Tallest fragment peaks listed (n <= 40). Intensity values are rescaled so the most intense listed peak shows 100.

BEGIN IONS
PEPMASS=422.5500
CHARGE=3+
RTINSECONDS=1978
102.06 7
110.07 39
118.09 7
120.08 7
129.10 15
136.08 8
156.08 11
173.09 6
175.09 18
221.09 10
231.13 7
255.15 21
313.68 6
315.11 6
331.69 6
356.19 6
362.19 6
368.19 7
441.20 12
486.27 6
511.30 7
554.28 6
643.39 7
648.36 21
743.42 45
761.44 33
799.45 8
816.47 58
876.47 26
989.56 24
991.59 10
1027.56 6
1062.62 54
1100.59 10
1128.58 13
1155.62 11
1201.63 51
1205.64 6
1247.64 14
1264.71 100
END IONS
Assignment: M(+15.99)ELDLHQKHV
Chance of being right: 99%
PTMs: oxidation on M1; Formula: C54H88N16O17S; Monoisotopic mass: 1264.6234 Da; Error: +3.8 ppm; From protein: Trichoplein keratin filament-binding protein (TCHP, Q9BT92); Location: 153-162; Species: Homo sapiens; Residues the ladder does not order: M1-E2, Q7-K8
Ion assignments:
E immonium	102.06
H immonium	110.07
y1	118.09
y2	255.15
b4-64	441.20
y8-18^2+	486.27
y4	511.30
b5-64	554.28
y5	648.36
y6	761.44
y7	876.47
y8	989.56
y9-18	1100.59

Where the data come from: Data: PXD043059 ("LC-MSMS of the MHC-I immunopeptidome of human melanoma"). The sample was taken from Homo sapiens. Experimental condition: extract: MHC class I immunoprecipitated peptides. These peptides were analyzed without prior protease digestion. The data come from orbitrap.